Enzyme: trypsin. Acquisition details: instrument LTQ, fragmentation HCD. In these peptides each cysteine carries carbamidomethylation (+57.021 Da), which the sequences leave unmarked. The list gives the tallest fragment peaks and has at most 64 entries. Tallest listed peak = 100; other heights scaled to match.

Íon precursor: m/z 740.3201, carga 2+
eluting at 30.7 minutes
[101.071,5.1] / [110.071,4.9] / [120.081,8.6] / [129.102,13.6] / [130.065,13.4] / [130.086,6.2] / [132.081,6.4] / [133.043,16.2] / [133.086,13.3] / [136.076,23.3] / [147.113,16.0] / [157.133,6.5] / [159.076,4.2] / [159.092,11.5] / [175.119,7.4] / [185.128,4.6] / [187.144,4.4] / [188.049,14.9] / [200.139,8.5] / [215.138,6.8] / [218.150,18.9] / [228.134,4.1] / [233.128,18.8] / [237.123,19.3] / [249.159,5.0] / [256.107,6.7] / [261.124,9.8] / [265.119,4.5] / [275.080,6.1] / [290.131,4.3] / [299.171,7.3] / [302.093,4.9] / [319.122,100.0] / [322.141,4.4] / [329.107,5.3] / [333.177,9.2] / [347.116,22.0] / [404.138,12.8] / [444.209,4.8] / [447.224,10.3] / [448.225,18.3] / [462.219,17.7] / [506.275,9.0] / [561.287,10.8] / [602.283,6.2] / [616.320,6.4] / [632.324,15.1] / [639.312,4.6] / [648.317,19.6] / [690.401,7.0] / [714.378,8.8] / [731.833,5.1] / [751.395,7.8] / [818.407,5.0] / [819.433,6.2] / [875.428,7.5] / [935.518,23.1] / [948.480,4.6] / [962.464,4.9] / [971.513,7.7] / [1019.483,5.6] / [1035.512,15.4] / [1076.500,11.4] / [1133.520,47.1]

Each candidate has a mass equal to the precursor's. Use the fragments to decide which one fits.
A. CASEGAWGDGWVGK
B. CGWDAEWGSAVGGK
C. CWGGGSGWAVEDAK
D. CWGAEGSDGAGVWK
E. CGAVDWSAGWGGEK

Answer C: CWGGGSGWAVEDAK. The b and y ion matches total 1 for A, 3 for B, 14 for C, 5 for D and 2 for E.

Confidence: 0.99
Peaks accounted for:
147.113	y1
218.150	y2
333.177	y3
462.219	y4
561.287	y5
632.324	y6
818.407	y7
875.428	y8
962.464	y9
1019.483	y10
1076.500	y11
1133.520	y12
347.116	b2
404.138	b3
129.102	y1-H2O
130.086	y1-NH3
200.139	y2-H2O
444.209	y4-H2O
329.107	b2-H2O
133.043	a1
319.122	a2
159.092	Imm-W